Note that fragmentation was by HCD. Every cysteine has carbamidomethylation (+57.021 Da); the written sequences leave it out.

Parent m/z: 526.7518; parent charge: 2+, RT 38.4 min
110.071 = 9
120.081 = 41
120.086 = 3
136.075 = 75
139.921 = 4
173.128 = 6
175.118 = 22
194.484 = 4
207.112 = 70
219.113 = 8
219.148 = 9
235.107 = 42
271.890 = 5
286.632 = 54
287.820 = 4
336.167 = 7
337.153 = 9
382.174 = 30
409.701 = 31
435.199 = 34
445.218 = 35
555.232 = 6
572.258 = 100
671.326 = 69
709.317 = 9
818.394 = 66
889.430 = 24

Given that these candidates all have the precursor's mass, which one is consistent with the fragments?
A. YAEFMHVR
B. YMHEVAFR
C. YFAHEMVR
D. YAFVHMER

Answer: D (YAFVHMER). Matched b and y ion counts: 6 for A, 3 for B, 6 for C and 12 for D.

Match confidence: very high, 99%
Peak assignments: immonium H = 110.071; immonium F = 120.081; immonium Y = 136.075; y1 = 175.118; a2 = 207.112; int(AF) = 219.113; b2 = 235.107; y4++ = 286.632; y5++ = 336.167; b3 = 382.174; y6++ = 409.701; y3 = 435.199; y7++ = 445.218; y4-NH3 = 555.232; y4 = 572.258; y5 = 671.326; y6 = 818.394; y7 = 889.430